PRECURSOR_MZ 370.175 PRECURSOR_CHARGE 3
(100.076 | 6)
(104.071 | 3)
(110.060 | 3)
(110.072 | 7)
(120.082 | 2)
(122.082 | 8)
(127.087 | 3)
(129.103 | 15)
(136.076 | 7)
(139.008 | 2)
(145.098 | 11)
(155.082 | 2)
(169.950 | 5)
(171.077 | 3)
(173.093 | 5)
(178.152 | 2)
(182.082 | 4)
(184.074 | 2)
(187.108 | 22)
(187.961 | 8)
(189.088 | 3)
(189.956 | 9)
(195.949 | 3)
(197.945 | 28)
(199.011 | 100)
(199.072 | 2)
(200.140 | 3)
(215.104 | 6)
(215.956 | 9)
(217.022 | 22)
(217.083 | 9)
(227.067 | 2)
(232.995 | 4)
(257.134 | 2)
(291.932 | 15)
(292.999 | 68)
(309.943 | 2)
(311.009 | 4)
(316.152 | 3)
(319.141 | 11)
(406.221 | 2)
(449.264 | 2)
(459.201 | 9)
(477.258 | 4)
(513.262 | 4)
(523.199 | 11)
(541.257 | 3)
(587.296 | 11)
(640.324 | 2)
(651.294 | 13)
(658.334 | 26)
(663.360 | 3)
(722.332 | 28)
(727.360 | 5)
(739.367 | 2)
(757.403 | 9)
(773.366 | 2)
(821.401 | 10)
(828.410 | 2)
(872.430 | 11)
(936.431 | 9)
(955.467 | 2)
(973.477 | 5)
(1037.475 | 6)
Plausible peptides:
#1 ATDVAKGM(+15.99)HY, 0.99
Modifications: oxidation on M8
Formula: C47H73N13O16S
Intensity explained: 32%
Bonds covered: 8 of 9
Protein: Mitogen-activated protein kinase kinase kinase 20 (MAP3K20, Q9NYL2)
Position in protein: 111-120
Organism: Homo sapiens
Ions assigned: 722.332 -> y6 | 658.334 -> y6-CH4SO | 651.294 -> y5 | 523.199 -> y4 | 587.296 -> y5-CH4SO | 872.430 -> y8-CH4SO | 145.098 -> a2 | 319.141 -> y2 | 821.401 -> y7 | 459.201 -> y4-CH4SO | 757.403 -> y7-CH4SO | 936.431 -> y8 | 110.072 -> imm. H | 136.076 -> imm. Y | 1037.475 -> y9 | 973.477 -> y9-CH4SO | 173.093 -> b2 | 182.082 -> y1 | 316.152 -> int(TDV) | 155.082 -> b2-H2O

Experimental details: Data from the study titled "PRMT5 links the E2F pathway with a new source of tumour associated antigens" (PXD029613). The sample was taken from Homo sapiens. Experimental condition: strain: HCT116; material: colon cancer cells. Enzyme field: none; sample not digested. Mass spectrometer: Orbitrap Fusion Lumos.